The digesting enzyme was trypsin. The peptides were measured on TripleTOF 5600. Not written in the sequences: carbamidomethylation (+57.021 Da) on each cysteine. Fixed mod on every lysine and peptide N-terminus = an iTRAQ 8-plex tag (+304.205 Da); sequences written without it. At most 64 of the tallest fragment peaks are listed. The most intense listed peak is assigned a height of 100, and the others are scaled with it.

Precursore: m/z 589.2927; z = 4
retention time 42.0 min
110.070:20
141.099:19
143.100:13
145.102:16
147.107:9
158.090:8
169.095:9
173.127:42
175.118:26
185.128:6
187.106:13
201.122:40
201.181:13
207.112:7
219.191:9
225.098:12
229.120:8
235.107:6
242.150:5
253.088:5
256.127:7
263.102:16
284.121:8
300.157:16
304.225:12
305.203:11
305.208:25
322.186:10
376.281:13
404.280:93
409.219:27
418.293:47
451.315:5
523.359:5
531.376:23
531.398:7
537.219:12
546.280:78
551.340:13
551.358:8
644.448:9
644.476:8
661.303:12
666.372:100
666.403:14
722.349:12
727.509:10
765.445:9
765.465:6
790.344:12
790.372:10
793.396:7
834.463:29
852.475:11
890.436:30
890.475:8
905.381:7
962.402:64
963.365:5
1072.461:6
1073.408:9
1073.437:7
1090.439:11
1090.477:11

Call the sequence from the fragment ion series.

The neutral mass of the precursor (m/z 589.2927, 4+) is 2353.142 Da.

y series, reading in from the C-terminus, initial value water plus a proton (19.018):
y1 175.118: +156.100 = R
y2 322.186: +147.068 = F
y3 409.219: +87.033 = S
y4 546.280: +137.061 = H
y5 661.303: +115.023 = D
y6 790.344: +129.041 = E
y7 905.381: +115.037 = D
y8 962.402: +57.021 = G
Intact peptide (MH+) less the final y ion: 1391.75 = unidentified residues

The b-ion series, read from the N-terminus, with a start of 1.007 (one proton):
b1 404.280: +403.273 = V with the terminal +304.21
b2 551.358: +147.078 = F
b3 666.372: +115.014 = D
b4 765.445: +99.073 = V
b5 852.475: +87.030 = S

b 852.475 plus y 962.402 differs from the neutral mass plus two protons by 540.28 = unidentified residues

Result: VFDVS{540.28}GDEDHSFR, incomplete where a mass is shown.

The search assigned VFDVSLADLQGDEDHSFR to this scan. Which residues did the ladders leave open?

540.28: LADLQ, 540.291 by calculation
Calculated mass 2353.149 Da; observed 2353.142 Da.

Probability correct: 99%
Identified fragments:
  175.118 y_1
  322.186 y_2
  409.219 y_3
  546.280 y_4
  661.303 y_5
  790.344 y_6
  905.381 y_7
  962.402 y_8
  1090.439 y_9
  404.280 b_1
  551.358 b_2
  666.372 b_3
  765.445 b_4
  852.475 b_5
  158.090 y_1-NH3
  1073.437 y_9-NH3
  537.219 y_9-NH3++
  834.463 b_5-H2O
  376.281 a_1
  523.359 a_2
  169.095 int VS-H2O
  173.127 int SL-CO
  185.128 int LA
  187.106 int VS
  201.122 int SL
  207.112 int SF-CO
  225.098 int HS
  235.107 int SF
  242.150 int LQ
  263.102 int FD
  300.157 int LAD
  110.070 imm H